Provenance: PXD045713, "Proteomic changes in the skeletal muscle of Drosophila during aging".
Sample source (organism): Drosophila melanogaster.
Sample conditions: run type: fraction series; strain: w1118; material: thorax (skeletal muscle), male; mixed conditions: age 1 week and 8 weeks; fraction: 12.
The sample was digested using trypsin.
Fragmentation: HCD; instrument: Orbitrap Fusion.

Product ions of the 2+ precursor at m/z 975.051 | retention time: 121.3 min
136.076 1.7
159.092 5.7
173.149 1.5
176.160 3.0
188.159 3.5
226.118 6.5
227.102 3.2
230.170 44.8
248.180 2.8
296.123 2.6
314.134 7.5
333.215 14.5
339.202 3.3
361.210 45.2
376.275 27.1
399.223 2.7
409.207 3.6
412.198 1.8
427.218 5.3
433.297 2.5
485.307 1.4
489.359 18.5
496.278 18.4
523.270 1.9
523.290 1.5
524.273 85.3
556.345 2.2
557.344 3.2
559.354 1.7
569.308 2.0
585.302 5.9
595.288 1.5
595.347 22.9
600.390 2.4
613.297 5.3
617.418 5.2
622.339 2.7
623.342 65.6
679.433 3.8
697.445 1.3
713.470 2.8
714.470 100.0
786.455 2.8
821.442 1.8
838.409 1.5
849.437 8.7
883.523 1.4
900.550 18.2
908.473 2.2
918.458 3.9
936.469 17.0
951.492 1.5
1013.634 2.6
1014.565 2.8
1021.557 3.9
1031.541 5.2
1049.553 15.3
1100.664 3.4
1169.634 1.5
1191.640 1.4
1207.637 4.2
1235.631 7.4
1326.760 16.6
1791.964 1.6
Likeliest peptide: [+229.1629]-MYVPESLWPQIK[+229.1629] (near certain)
Chemical formula: C87[13C]8H147N17[15N]2O22S
Theoretical neutral mass: 1948.0898 Da
Intensity explained: 91%
Bonds covered: 10 of 11
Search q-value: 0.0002
Source protein: Multifunctional fusion protein (P5CDh1, Q8T3P0)
Measured neutral mass: 1948.087 Da
Stretches of unproven order: P4-E5
Fragment ions: imm Y at 136.076 | imm W at 159.092 | int PQ at 226.118 | int PE at 227.102 | cleaved tag at 230.170 | int PES-H2O at 296.123 | int PES at 314.134 | a1 at 333.215 | int PQI at 339.202 | b1 at 361.210 | y1 at 376.275 | int WPQ at 412.198 | int PESL at 427.218 | y2 at 489.359 | a2 at 496.278 | b2 at 524.273 | a3 at 595.347 | y3-NH3 at 600.390 | int PESLW at 613.297 | y3 at 617.418 | b3 at 623.342 | y4-NH3 at 697.445 | y4 at 714.470 | a5 at 821.442 | b5 at 849.437 | y5-NH3 at 883.523 | y5 at 900.550 | a6 at 908.473 | b6-H2O at 918.458 | b6 at 936.469 | y6 at 1013.634 | a7 at 1021.557 | b7-H2O at 1031.541 | b7 at 1049.553 | y7 at 1100.664 | a8 at 1207.637 | b8 at 1235.631 | y9 at 1326.760